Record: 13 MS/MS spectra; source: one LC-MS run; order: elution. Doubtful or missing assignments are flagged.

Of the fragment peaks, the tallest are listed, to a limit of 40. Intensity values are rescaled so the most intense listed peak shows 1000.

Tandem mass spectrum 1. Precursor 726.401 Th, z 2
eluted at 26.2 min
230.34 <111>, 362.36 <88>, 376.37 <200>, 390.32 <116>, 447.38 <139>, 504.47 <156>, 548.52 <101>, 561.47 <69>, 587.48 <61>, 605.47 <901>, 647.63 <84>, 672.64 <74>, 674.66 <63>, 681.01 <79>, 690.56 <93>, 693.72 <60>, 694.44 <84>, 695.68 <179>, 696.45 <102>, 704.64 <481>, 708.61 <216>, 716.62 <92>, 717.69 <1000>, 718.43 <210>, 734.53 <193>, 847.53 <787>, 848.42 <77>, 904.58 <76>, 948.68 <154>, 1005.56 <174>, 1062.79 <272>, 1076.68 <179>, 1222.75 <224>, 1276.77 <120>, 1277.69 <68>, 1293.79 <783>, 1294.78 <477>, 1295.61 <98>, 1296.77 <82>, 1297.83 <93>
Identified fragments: {"362.36": "a(1)", "376.37": "y(1)", "390.32": "b(1)", "447.38": "y(2)", "504.47": "b(2)", "548.52": "y(3)", "605.47": "y(4)", "716.62": "y(5)-H2O", "717.69": "precursor-H2O 2+", "718.43": "b(4)", "734.53": "y(5)", "847.53": "y(6) or b(5)", "904.58": "b(6)", "948.68": "y(7)", "1005.56": "b(7)", "1062.79": "y(8)", "1076.68": "b(8)"}
Best candidate: [TMT6plex]-C[Carbamidomethyl]NTIEGTAK[TMT6plex] [99%]
Chemical formula: C55[13C]8H108N14[15N]2O20S; Matched intensity: 56%; Protein's organism: Mus musculus; Observed mass: 1450.787 Da; Order not shown by the fragments: T3-I4

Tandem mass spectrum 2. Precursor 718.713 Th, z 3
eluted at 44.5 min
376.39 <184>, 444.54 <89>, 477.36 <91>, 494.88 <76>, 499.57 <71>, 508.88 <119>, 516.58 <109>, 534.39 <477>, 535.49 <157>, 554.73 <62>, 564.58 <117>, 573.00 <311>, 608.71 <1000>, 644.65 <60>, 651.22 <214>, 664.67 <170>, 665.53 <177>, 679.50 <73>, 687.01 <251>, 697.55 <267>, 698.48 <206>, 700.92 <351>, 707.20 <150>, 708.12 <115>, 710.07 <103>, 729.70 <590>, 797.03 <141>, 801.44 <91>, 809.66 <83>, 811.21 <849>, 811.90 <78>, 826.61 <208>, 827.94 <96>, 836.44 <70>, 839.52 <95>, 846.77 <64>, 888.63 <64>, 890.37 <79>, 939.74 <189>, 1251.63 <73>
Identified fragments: {"376.39": "y(1)", "477.36": "y(2)", "499.57": "b(3)-H2O", "508.88": "b(7) 2+", "516.58": "y(3)-H2O", "534.39": "y(3)", "535.49": "y(3) M+1", "573.00": "b(8) 2+", "608.71": "b(9) 2+", "664.67": "b(4)", "679.50": "y(4)-H2O", "697.55": "y(4)", "729.70": "b(11) 2+", "801.44": "b(5)", "809.66": "y(5)-NH3", "811.21": "b(12) 2+", "826.61": "y(5)", "839.52": "b(13) 2+", "888.63": "b(6)", "939.74": "y(6)"}
Best candidate: [TMT6plex]-Q[Deamidated]GTFHSQQALEYGTK[TMT6plex] [90%]
Chemical formula: C90[13C]8H150N22[15N]2O30; Matched intensity: 67%; Protein's organism: Mus musculus; Observed mass: 2153.117 Da; Order not shown by the fragments: Q1-F4

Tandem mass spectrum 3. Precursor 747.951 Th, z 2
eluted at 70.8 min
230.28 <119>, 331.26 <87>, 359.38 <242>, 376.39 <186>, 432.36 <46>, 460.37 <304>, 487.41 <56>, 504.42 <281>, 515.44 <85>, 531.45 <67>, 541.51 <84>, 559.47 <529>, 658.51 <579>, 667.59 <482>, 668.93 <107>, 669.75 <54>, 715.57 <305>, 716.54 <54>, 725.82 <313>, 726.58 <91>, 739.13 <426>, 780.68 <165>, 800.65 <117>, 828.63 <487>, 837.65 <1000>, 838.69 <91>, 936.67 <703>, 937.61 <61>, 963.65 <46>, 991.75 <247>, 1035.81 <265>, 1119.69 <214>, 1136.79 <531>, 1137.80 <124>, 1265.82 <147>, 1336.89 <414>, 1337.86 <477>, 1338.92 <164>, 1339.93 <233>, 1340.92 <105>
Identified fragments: {"331.26": "a(1)", "359.38": "b(1)", "376.39": "y(1)", "432.36": "a(2)", "460.37": "b(2)", "487.41": "y(2)-NH3", "504.42": "y(2)", "531.45": "a(3)", "541.51": "b(3)-H2O", "559.47": "b(3)", "658.51": "b(4)", "667.59": "y(3)", "715.57": "b(5)", "716.54": "b(5) M+1", "739.13": "precursor-H2O 2+", "780.68": "y(4)", "800.65": "a(6)", "828.63": "b(6)", "837.65": "y(5)", "838.69": "y(5) M+1", "936.67": "y(6)", "937.61": "y(6) M+1", "963.65": "a(7)", "991.75": "b(7)", "1035.81": "y(7)", "1119.69": "b(8)", "1136.79": "y(8)", "1137.80": "y(8) M+1"}
Best candidate: [TMT6plex]-ETVVGLYQK[TMT6plex] [99%]
Chemical formula: C63[13C]8H117N13[15N]2O19; Matched intensity: 77%; Observed mass: 1493.887 Da; Order not shown by the fragments: none

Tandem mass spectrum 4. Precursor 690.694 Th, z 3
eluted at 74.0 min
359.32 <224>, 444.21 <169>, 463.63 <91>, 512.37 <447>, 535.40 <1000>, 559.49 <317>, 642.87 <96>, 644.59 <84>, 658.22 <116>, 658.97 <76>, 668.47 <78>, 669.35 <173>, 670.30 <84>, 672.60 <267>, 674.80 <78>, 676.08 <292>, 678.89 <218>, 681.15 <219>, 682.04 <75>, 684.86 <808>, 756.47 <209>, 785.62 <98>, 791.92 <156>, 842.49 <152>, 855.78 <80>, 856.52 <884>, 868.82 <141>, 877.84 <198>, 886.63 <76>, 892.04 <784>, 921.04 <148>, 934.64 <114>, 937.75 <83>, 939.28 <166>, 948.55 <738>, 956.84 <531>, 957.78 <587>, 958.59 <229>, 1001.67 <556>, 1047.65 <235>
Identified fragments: {"359.32": "y(3)", "512.37": "b(7) 2+", "559.49": "y(5) or b(3)", "642.87": "b(10) 2+", "672.60": "b(4)", "684.86": "precursor-H2O 3+", "756.47": "b(12) 2+ or y(14) 2+", "785.62": "b(5)", "791.92": "b(13) 2+", "856.52": "b(14) 2+", "877.84": "y(16) 2+", "886.63": "b(6)", "892.04": "b(15) 2+", "948.55": "b(16) 2+", "1047.65": "y(10)"}
Best candidate: [TMT6plex]-SQNIITDSSSLNAEAIR + a sodium ion in place of a proton (+21.982 Da) (site open) [40%]
Observed mass: 2069.060 Da

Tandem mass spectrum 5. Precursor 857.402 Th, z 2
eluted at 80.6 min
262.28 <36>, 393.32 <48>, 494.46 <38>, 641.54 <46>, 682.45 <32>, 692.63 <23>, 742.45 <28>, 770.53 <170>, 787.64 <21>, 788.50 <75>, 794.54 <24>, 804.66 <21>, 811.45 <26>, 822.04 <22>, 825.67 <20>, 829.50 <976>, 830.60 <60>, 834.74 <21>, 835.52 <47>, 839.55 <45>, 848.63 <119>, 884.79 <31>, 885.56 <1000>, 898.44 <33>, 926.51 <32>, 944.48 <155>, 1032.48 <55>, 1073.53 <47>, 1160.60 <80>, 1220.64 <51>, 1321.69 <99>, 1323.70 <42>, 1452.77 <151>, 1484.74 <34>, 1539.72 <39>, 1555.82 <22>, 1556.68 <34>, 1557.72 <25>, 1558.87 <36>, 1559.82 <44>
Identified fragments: {"262.28": "y(2)", "393.32": "b(1)", "494.46": "b(2)", "641.54": "b(3)", "682.45": "y(5)", "742.45": "a(4)", "770.53": "b(4)", "811.45": "y(6)-H2O", "829.50": "y(6)", "830.60": "y(6) M+1", "848.63": "precursor-H2O 2+", "885.56": "b(5)", "926.51": "y(7)-H2O", "944.48": "y(7)", "1032.48": "b(6)", "1073.53": "y(8)", "1160.60": "b(7)", "1220.64": "y(9)", "1321.69": "y(10)", "1323.70": "b(8)", "1452.77": "b(9)", "1539.72": "b(10)"}
Best candidate: [TMT6plex]-YTFEN[Deamidated]FQYESR [99%]
Chemical formula: C76[13C]4H109N16[15N]O25; Matched intensity: 85%; Protein's organism: Mus musculus; Observed mass: 1712.789 Da; Order not shown by the fragments: none

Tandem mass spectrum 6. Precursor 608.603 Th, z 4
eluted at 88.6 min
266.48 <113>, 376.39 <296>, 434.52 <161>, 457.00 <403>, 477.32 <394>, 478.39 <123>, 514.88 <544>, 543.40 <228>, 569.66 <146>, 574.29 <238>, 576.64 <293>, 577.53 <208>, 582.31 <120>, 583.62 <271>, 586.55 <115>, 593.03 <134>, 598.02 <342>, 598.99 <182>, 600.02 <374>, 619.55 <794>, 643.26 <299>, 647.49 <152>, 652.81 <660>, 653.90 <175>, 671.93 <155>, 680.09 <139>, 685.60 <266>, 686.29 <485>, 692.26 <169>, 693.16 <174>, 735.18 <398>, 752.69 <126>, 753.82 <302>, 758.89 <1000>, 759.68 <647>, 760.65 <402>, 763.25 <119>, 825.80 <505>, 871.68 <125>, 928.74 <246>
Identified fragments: {"376.39": "y(1)", "434.52": "b(2)", "477.32": "y(2)", "478.39": "y(2) M+1", "576.64": "y(3)", "647.49": "b(9) 2+", "685.60": "b(5)", "825.80": "y(11) 2+", "871.68": "b(13) 2+", "928.74": "b(14) 2+"}
Best candidate: [TMT6plex]-FGPPGPPGK[TMT6plex]PEISNVTK[TMT6plex] with a sodium ion in place of a proton (+21.982 Da) (unlocalised) [90%]
Protein's organism: Mus musculus; Observed mass: 2430.383 Da

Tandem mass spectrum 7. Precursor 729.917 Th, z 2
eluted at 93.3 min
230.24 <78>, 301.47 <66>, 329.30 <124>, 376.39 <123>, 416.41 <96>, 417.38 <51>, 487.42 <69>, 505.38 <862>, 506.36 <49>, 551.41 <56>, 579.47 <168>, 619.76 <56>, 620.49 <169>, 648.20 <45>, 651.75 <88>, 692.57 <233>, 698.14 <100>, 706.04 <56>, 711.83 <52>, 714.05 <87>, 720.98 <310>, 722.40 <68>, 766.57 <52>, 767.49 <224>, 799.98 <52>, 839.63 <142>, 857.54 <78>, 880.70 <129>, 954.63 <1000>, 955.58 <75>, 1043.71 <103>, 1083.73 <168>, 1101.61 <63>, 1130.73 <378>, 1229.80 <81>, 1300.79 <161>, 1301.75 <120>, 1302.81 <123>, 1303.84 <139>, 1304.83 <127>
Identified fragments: {"301.47": "a(1)", "329.30": "b(1)", "376.39": "y(1)", "416.41": "b(2)", "487.42": "y(2)-H2O", "505.38": "y(2)", "506.36": "y(2) M+1", "551.41": "a(3)", "579.47": "b(3)", "620.49": "y(3)", "692.57": "b(4)", "720.98": "precursor-H2O 2+", "767.49": "y(4)", "839.63": "b(5)", "880.70": "y(5)", "954.63": "b(6)", "955.58": "b(6) M+1", "1043.71": "y(6)", "1083.73": "b(7)", "1130.73": "y(7)"}
Best candidate: [TMT6plex]-VSYIFN[Deamidated]EK[TMT6plex] [99%]
Chemical formula: C63[13C]8H109N11[15N]2O19; Matched intensity: 73%; Protein's organism: Mus musculus; Observed mass: 1457.819 Da; Order not shown by the fragments: none

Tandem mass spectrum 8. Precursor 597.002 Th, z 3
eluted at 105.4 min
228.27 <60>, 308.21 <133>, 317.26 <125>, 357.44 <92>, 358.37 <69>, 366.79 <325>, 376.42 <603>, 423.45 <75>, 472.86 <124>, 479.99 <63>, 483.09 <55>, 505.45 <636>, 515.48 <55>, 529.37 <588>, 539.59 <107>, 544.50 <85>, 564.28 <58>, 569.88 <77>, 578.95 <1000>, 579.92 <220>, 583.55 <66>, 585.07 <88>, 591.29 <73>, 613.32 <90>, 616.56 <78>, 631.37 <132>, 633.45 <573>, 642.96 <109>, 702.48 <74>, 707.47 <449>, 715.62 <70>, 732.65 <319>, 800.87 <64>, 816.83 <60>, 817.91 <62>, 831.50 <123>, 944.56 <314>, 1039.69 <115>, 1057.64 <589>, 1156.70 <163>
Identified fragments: {"228.27": "b(3)-H2O", "317.26": "y(3) 2+", "366.79": "y(4) 2+", "376.42": "y(1)", "423.45": "y(5) 2+", "472.86": "b(10) 2+", "479.99": "y(6) 2+", "505.45": "y(2)", "529.37": "b(11) 2+", "544.50": "y(7) 2+", "569.88": "b(12)-H2O 2+", "578.95": "b(12) 2+", "591.29": "precursor-H2O 3+", "613.32": "b(7)-H2O", "616.56": "y(3)-NH3", "631.37": "b(7)", "633.45": "y(3)", "642.96": "b(13) 2+", "702.48": "b(8)", "707.47": "b(14) 2+", "715.62": "y(4)-NH3", "732.65": "y(4)", "831.50": "b(9)", "944.56": "b(10)", "1039.69": "b(11)-H2O", "1057.64": "b(11)", "1156.70": "b(12)"}
Best candidate: TSGGQSLAELIVQEK[TMT6plex] [99%]
Chemical formula: C74[13C]4H134N19[15N]O27; Matched intensity: 86%; Protein's organism: Mus musculus; Observed mass: 1787.984 Da; Order not shown by the fragments: T1-L7

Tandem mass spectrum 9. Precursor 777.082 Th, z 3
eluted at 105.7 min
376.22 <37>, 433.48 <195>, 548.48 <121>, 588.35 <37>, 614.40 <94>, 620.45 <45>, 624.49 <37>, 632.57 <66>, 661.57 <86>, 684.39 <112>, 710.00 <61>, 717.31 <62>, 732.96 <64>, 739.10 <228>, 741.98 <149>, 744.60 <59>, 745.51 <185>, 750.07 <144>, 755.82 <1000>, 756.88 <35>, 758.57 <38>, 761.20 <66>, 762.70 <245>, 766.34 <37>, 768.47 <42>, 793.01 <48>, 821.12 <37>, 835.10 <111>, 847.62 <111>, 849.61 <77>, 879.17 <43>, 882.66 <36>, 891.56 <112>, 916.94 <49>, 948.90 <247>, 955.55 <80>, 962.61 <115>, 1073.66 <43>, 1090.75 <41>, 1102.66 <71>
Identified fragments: {"433.48": "y(2)", "548.48": "y(3)", "614.40": "y(8) 2+ or b(4)-H2O", "620.45": "b(9) 2+", "632.57": "b(4)", "661.57": "y(4)", "684.39": "b(10) 2+", "732.96": "b(11)-H2O 2+", "741.98": "b(11) 2+", "744.60": "y(10) 2+", "745.51": "b(5)", "793.01": "y(11) 2+", "835.10": "b(12) 2+", "847.62": "y(5)", "849.61": "y(12) 2+", "882.66": "b(13)-H2O 2+", "891.56": "b(13) 2+", "948.90": "b(14) 2+ or y(14)-H2O 2+", "955.55": "b(7)", "962.61": "y(6)", "1073.66": "y(7)-NH3", "1090.75": "y(7)", "1102.66": "b(8)"}
Best candidate: [TMT6plex]-SVSELPIM[Oxidation]HQDWLN[Deamidated]GK[TMT6plex] [98%]
Chemical formula: C98[13C]8H167N23[15N]2O31S; Matched intensity: 51%; Observed mass: 2328.224 Da; Order not shown by the fragments: S1-E4, G15-K16

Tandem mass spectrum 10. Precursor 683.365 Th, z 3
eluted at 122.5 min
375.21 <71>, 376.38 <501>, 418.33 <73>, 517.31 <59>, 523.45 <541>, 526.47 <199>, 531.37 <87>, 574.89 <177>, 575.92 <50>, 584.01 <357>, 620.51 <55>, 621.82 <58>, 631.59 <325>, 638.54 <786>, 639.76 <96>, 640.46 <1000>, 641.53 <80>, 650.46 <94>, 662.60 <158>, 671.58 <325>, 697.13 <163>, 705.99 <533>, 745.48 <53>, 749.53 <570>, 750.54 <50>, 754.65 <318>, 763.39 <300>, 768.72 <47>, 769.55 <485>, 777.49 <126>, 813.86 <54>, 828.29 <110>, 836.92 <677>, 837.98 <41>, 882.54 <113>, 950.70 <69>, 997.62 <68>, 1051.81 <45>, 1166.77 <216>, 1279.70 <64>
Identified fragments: {"376.38": "y(1)", "517.31": "b(8)-H2O 2+", "523.45": "y(2)", "526.47": "b(8) 2+", "574.89": "b(9)-H2O 2+", "584.01": "b(9) 2+", "620.51": "y(3)-H2O", "631.59": "b(10)-H2O 2+", "638.54": "y(3)", "640.46": "b(10) 2+", "650.46": "b(4) or y(9) 2+", "697.13": "b(11)-H2O 2+", "705.99": "b(11) 2+", "749.53": "b(5)", "750.54": "b(5) M+1", "754.65": "b(12)-H2O 2+", "763.39": "b(12) 2+", "769.55": "y(4)", "828.29": "b(13)-H2O 2+", "836.92": "b(13) 2+", "882.54": "y(5)", "950.70": "b(7)", "997.62": "y(6)", "1051.81": "b(8)", "1166.77": "b(9)", "1279.70": "b(10)"}
Best candidate: [TMT6plex]-VYSAVSNTDLMDFK[TMT6plex] [99%]
Chemical formula: C86[13C]8H148N18[15N]2O28S; Matched intensity: 86%; Protein's organism: Mus musculus; Observed mass: 2047.073 Da; Order not shown by the fragments: V1-V5, S6-N7

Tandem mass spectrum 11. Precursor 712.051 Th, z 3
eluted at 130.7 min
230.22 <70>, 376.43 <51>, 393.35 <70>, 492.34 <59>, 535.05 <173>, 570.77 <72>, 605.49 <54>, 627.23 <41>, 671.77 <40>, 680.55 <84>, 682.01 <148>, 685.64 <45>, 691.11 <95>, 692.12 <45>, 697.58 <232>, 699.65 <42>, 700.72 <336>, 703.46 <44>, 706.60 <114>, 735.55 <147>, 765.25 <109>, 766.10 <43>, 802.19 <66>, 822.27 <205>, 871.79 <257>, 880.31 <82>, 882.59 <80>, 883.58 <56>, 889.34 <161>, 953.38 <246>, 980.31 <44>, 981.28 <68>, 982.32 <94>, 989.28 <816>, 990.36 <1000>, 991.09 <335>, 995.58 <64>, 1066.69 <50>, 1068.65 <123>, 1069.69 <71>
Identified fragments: nothing assigned
Best candidate: unknown
Observed mass: 2133.131 Da

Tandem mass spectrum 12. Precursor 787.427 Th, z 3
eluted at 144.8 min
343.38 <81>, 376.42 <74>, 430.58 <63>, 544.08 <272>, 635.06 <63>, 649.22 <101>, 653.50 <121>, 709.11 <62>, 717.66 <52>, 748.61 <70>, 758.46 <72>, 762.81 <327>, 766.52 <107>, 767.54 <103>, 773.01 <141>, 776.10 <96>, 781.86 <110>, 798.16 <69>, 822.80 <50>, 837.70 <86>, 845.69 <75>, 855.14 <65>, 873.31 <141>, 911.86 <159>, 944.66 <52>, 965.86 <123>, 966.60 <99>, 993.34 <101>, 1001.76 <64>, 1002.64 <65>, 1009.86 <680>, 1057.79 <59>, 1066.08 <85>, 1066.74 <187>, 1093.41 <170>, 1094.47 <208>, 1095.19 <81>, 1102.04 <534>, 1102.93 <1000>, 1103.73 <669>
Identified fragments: {"343.38": "b(1)", "376.42": "y(1)", "430.58": "b(2)", "649.22": "b(9) 2+", "653.50": "y(3)", "709.11": "y(10) 2+", "717.66": "b(4)", "748.61": "y(4)-H2O", "758.46": "y(11) 2+", "762.81": "b(11) 2+", "766.52": "y(4)", "781.86": "precursor-H2O 3+", "798.16": "b(12) 2+", "822.80": "y(12) 2+", "837.70": "y(5)", "873.31": "y(13) 2+", "911.86": "b(14) 2+", "944.66": "b(6)", "965.86": "y(6) or y(14) 2+", "993.34": "b(15) 2+", "1009.86": "y(15) 2+"}
Best candidate: [TMT6plex]-LSWTQVSNEVQALNYK[TMT6plex] plus a sodium ion in place of a proton (+21.982 Da), site not determined [90%]
Protein's organism: Mus musculus; Observed mass: 2359.259 Da

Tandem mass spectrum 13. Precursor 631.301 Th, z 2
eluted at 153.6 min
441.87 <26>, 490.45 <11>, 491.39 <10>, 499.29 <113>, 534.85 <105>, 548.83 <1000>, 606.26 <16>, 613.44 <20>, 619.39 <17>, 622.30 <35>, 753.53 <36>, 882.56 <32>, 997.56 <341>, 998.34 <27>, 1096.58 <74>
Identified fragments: {"622.30": "precursor-H2O 2+", "753.53": "b(4)", "882.56": "b(5)", "997.56": "b(6)", "1096.58": "b(7)"}
Best candidate: [TMT6plex]-NFDFEDVF [99%]
Chemical formula: C57[13C]4H81N10[15N]O18; Matched intensity: 28%; Protein's organism: Mus musculus; Observed mass: 1260.587 Da; Order not shown by the fragments: N1-F4

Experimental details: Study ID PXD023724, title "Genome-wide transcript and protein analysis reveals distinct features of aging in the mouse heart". This sample is of Mus musculus origin. Whole hearts lysed in SDS buffer, reduced/alkylated, methanol/chloroform precipitated, Lys-C/trypsin digested, TMT 10-plex labelled, basic reversed-phase fractionated into 24 fractions, LC-MS/MS on Orbitrap Fusion. Recorded for this sample: strain: Diversity Outbred; material: heart; mixed in run: 10 mice of ages 6, 12 and 18 months, both sexes. The proteins underwent trypsin digestion. How were the spectra acquired? On Orbitrap Fusion, using CID. Fragment masses are of low resolution, good to about 0.5 m/z.